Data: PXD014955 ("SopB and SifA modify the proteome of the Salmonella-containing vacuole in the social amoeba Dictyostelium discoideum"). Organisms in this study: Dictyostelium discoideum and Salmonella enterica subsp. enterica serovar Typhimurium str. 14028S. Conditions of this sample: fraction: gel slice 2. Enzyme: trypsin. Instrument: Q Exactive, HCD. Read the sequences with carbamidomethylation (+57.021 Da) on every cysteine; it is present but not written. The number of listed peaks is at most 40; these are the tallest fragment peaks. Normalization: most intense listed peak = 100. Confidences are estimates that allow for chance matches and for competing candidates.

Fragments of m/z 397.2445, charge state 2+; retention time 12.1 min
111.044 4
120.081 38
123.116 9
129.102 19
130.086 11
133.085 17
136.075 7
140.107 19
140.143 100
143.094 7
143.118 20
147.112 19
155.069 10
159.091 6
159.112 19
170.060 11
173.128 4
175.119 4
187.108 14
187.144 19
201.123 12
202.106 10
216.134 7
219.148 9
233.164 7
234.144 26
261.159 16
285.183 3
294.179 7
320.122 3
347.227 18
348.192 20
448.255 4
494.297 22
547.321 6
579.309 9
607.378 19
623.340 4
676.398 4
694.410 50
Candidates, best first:
* VSLFLSK (secure, 99%)
Mods: none | Molecular formula: C38H64N8O10 | Taxon: Dictyostelium discoideum
Peaks accounted for: 120.081 -> immonium F | 129.102 -> y1-H2O | 130.086 -> y1-NH3 | 147.112 -> y1 | 159.112 -> a2 | 173.128 -> int. SL-CO | 187.108 -> b2 | 201.123 -> int. SL | 216.134 -> y2-H2O | 233.164 -> int. LF-CO | 234.144 -> y2 | 261.159 -> int. LF | 347.227 -> y3 | 348.192 -> int. SLF | 494.297 -> y4 | 607.378 -> y5 | 676.398 -> y6-H2O | 694.410 -> y6